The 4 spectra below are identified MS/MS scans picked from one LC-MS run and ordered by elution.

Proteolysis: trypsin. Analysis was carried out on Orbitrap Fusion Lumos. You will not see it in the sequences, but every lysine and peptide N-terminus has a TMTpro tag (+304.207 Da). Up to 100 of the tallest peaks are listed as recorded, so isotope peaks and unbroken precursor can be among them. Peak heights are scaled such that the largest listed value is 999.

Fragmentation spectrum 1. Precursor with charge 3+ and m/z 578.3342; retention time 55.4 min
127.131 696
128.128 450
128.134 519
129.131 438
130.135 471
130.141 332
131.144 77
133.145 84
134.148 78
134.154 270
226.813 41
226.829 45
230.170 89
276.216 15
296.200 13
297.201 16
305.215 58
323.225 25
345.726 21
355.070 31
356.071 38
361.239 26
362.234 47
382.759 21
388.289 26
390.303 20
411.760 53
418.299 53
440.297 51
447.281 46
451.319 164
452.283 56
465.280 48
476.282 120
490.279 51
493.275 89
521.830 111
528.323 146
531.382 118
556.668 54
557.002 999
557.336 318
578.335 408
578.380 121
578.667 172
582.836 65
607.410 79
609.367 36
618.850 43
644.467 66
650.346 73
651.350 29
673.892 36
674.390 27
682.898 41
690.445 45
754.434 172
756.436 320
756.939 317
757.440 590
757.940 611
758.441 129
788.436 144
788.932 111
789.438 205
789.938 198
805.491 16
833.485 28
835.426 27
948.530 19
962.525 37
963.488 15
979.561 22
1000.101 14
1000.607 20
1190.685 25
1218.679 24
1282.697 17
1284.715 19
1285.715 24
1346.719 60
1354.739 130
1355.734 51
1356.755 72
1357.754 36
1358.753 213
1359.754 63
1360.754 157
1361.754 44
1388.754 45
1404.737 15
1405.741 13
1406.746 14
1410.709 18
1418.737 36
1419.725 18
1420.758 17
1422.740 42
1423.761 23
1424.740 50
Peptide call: FLREEM[Oxidation]GVK
Chance of being right: 0.90
Ion assignments: 557.002 prec-CH4SO+++, 127.131 reporter ion, 128.134 reporter ion, 130.135 reporter ion, 128.128 reporter ion, 129.131 reporter ion, 578.335 prec+++, 130.141 reporter ion, 557.336 prec-CH4SO+++ isotope, 134.154 reporter ion, 578.667 prec+++ isotope, 754.434 y4+, 451.319 y1+, 133.145 reporter ion, 607.410 y3+, 134.148 reporter ion, 131.144 reporter ion, 305.215 whole tag, 452.283 b1+, 490.279 b5++, 690.445 y4-CH4SO+, 962.525 b5-NH3+, 833.485 b4-NH3+, 361.239 b3++, 1218.679 b8-CH4SO+, 979.561 b5+, 948.530 y6-CH4SO+, 1282.697 b8+
Another precursor seems to contribute: ILILHADHEQNASTSTVR (4+, m/z 578.07): 531.382 b2+, 644.467 b3+, 650.346 y6+, 835.426 y8+, 963.488 y9+

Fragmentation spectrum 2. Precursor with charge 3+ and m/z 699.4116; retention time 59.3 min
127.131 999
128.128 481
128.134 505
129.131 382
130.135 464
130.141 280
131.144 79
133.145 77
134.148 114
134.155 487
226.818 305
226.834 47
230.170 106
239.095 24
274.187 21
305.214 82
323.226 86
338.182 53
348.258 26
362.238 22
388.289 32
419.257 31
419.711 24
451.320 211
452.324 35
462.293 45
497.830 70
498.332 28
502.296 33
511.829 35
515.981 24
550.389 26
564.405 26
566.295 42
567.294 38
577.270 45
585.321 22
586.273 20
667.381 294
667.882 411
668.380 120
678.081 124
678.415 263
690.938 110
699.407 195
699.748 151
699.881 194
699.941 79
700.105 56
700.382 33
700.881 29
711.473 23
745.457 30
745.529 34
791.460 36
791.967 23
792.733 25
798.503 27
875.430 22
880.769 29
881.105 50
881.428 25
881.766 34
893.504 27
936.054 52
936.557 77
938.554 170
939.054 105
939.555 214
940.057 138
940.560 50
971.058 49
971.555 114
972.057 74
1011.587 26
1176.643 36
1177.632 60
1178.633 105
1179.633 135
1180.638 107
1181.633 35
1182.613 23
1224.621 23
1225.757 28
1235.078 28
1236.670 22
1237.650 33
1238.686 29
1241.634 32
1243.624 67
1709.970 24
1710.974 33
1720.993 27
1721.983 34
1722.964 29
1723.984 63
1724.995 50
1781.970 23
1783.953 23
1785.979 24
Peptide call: GKEVM[Oxidation]ESFIK
Chance of being right: 0.90
Ion assignments: 127.131 reporter ion, 128.134 reporter ion, 134.155 reporter ion, 128.128 reporter ion, 130.135 reporter ion, 129.131 reporter ion, 130.141 reporter ion, 678.415 prec-CH4SO+++ isotope, 451.320 y1+, 678.081 prec-CH4SO+++, 134.148 reporter ion, 305.214 whole tag, 131.144 reporter ion, 133.145 reporter ion, 462.293 b3++, 511.829 b4++, 452.324 y1+ isotope, 798.503 y4+, 564.405 y2+, 711.473 y3+, 362.238 b1+

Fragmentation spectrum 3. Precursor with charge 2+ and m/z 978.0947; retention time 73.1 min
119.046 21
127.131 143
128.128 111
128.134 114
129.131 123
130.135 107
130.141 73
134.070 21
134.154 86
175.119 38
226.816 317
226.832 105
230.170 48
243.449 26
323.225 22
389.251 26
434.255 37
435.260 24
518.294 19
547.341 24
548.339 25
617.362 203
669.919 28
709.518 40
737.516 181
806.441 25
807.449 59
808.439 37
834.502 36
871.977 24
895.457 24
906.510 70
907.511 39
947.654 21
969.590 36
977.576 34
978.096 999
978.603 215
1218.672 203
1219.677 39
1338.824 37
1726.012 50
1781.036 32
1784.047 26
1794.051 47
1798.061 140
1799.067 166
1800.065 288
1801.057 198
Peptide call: KPIIYDVETLR
Chance of being right: 0.99
Ion assignments: 978.096 prec++, 978.603 prec++ isotope, 1218.672 y10+, 617.362 y5+, 737.516 b1+, 127.131 reporter ion, 129.131 reporter ion, 128.134 reporter ion, 128.128 reporter ion, 130.135 reporter ion, 134.154 reporter ion, 130.141 reporter ion, 709.518 a1+, 1219.677 y10+ isotope, 175.119 y1+, 1338.824 b6+, 834.502 b9++, 969.590 prec-NH3++, 669.919 b6++, 389.251 y3+, 895.457 y7+, 947.654 b3+, 518.294 y4+

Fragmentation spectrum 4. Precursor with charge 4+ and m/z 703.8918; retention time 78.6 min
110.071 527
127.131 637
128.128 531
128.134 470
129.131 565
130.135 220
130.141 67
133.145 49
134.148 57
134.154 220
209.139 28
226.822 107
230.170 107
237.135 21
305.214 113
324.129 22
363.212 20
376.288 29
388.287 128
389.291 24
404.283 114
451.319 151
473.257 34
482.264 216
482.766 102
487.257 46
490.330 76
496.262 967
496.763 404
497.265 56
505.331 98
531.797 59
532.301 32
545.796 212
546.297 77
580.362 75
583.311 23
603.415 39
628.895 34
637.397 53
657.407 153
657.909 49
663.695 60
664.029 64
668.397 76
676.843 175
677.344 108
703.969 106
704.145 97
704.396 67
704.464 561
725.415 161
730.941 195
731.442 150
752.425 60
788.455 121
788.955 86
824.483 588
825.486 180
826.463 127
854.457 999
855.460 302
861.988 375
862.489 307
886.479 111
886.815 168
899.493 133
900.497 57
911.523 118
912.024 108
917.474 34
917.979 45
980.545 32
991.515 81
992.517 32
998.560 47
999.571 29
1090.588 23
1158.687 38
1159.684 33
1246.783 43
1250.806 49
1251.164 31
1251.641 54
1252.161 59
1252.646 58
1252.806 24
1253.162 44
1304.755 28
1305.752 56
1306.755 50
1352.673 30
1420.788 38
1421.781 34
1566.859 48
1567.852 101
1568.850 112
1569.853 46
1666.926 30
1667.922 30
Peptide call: VTYGEHVFDFGKPFEK
Chance of being right: 0.99
Ion assignments: 854.457 b5+, 496.262 b6++, 127.131 reporter ion, 824.483 y4+, 129.131 reporter ion, 128.128 reporter ion, 110.071 imm. H, 128.134 reporter ion, 496.763 b6++ isotope, 861.988 y9++, 862.489 y9++ isotope, 855.460 b5+ isotope, 130.135 reporter ion, 134.154 reporter ion, 545.796 b7++, 730.941 y7++, 825.486 y4+ isotope, 676.843 b9++, 725.415 b4+, 657.407 y6++, 451.319 y1+, 731.442 y7++ isotope, 826.463 a5+, 788.455 y8++, 911.523 y10++, 404.283 b1+, 305.214 whole tag, 677.344 b9++ isotope, 912.024 y10++ isotope, 505.331 b2+, 788.955 y8++ isotope, 991.515 b6+, 546.297 b7++ isotope, 490.330 int GK, 668.397 b3+, 580.362 y2+, 130.141 reporter ion, 664.029 b12+++ isotope, 752.425 int DFGK, 663.695 b12+++, 134.148 reporter ion, 497.265 b6++ 2nd isotope, 637.397 int FGK, 133.145 reporter ion, 657.909 y6++ isotope, 487.257 b6-H2O++, 628.895 y5++, 992.517 b6+ isotope, 1352.673 b9+, 376.288 a1+, 209.139 int HV-CO, 1090.588 b7+, 324.129 int GEH, 237.135 int HV